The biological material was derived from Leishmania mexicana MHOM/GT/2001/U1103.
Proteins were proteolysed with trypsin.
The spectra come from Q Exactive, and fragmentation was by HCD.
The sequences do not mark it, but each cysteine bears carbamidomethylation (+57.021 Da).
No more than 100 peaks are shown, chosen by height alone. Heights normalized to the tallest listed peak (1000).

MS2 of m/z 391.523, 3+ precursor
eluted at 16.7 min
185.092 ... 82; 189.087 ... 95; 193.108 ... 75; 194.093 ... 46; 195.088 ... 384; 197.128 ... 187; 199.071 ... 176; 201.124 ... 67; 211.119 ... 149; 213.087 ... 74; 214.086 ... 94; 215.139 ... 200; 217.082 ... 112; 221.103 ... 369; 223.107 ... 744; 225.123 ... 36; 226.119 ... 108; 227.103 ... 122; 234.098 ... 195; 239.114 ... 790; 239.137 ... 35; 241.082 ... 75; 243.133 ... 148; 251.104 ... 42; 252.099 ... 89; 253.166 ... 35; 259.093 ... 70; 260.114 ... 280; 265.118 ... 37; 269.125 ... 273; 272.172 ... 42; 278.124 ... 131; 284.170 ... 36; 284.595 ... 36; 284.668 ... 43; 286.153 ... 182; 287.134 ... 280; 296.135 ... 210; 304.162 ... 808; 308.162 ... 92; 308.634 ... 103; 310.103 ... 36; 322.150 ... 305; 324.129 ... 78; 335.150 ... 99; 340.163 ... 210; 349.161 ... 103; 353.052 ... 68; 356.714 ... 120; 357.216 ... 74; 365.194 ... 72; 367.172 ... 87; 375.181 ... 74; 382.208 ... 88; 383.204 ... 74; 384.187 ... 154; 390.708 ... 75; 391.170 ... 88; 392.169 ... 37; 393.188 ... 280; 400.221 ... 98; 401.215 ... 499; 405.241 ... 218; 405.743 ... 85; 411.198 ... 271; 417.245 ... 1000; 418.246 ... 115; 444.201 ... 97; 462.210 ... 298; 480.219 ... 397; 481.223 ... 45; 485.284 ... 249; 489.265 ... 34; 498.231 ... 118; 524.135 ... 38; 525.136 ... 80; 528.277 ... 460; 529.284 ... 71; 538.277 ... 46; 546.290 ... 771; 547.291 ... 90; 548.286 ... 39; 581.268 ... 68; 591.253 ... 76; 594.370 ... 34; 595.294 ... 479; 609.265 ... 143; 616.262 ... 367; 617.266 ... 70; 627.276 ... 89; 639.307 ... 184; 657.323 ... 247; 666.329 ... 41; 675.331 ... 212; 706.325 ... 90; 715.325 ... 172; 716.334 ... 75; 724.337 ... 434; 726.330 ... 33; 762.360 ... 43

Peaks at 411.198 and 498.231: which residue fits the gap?
Observed difference: 87.033. Matching residue: serine (S). Residue mass: 87.032.

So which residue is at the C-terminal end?
R (arginine).

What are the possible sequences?
HTTASEELER
Assignment confidence: 0.99

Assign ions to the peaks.
ion	m/z
internal-SE-CO	189.087
internal-SE-H2O	199.071
a2	211.119
internal-EL-CO	215.139
internal-SE	217.082
b2-H2O	221.103
internal-EL-H2O	225.123
b2	239.114
internal-EE-H2O	241.082
internal-EL	243.133
internal-EE	259.093
y2-H2O	286.153
y2-NH3	287.134
y2	304.162
b3-H2O	322.150
b3	340.163
a4	383.204
b4-H2O	393.188
y3-NH3	400.221
b4	411.198
y3	417.245
y3 isotope	418.246
b5-H2O	480.219
b5-H2O isotope	481.223
b5	498.231
y4-H2O	528.277
y4-H2O isotope	529.284
y4	546.290
y4 isotope	547.291
b6-H2O	609.265
b6	627.276
y5-H2O	657.323
y5	675.331
y6	762.360

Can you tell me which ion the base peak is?
m/z 417.245 is labelled y3, which refers to the last 3 residues (LER), charge 1+.

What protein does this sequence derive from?
Uncharacterized protein (LMXM_36_5340, E9ATW8), residues 510 to 519.